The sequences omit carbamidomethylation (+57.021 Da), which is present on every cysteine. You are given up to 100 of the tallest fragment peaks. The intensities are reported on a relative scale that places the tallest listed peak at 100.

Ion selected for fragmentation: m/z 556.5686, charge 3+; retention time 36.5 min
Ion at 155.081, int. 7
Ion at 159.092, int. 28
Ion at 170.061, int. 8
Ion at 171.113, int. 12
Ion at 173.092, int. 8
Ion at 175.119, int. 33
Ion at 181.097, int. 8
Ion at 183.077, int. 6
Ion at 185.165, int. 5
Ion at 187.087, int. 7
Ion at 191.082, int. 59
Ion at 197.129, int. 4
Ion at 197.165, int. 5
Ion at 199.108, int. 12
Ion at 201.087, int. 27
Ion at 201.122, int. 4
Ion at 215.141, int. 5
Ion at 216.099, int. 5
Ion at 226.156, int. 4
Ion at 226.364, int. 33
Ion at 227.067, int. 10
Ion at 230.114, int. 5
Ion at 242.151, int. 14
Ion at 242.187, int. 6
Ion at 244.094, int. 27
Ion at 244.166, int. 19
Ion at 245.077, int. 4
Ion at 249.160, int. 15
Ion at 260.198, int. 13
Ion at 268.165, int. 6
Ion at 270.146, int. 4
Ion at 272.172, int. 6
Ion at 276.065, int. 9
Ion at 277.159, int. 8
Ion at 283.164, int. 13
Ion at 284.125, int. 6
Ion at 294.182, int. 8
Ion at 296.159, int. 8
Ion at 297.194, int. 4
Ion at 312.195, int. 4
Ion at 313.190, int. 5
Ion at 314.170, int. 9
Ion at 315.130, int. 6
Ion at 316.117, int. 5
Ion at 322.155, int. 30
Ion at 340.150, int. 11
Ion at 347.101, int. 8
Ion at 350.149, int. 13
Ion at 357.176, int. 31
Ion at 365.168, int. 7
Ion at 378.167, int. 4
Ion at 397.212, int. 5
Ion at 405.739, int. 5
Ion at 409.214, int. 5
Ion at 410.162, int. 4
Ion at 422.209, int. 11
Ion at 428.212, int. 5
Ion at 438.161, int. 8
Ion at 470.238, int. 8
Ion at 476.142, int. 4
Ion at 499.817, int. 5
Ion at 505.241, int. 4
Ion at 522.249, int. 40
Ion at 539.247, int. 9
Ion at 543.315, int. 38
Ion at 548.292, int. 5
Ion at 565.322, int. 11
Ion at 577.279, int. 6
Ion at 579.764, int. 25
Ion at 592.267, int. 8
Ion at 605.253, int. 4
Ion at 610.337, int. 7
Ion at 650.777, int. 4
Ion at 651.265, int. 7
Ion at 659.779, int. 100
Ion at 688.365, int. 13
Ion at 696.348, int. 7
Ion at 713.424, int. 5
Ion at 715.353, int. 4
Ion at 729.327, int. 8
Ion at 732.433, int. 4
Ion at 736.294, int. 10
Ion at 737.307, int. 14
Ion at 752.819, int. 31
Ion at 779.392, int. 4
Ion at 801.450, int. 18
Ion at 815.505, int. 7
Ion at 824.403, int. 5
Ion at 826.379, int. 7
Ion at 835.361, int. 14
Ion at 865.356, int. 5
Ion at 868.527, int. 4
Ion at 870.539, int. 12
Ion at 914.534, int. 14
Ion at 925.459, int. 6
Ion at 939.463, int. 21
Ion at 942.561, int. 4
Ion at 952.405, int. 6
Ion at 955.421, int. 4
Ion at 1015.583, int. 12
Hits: {"YWCDAEYDAYRR": "almost certain, 99%"}
Chemical formula: C74H98N20O23S; Precursor mass error: +0.3 ppm; Bonds covered: 7 of 11; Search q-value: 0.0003; Source protein: Protein transport protein Sec16A (SEC16A, O15027); Organism: Homo sapiens; Order not fixed by the main ion series: A5-E6, Y7-D8, A9-R11
Peak assignments: 159.09 (imm. W); 175.12 (y1); 283.16 (y4^2+); 322.16 (a2); 347.10 (internal CDA); 350.15 (b2); 422.21 (y6^2+); 476.14 (internal CDAE); 522.25 (y8^2+); 548.29 (y4-17); 565.32 (y4); 579.76 (y9^2+); 650.78 (y10-18^2+); 651.27 (y10-17^2+); 659.78 (y10^2+); 752.82 (y11^2+); 826.38 (y6-17); 955.42 (y7-17)

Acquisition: Sample species: Homo sapiens. Recorded for this sample: strain: MCF7; material: cells; extract: pan-14-3-3 immunoprecipitation. The digesting enzyme was trypsin. The fragmentation method was HCD, and the measurements were made on Orbitrap Exploris 480.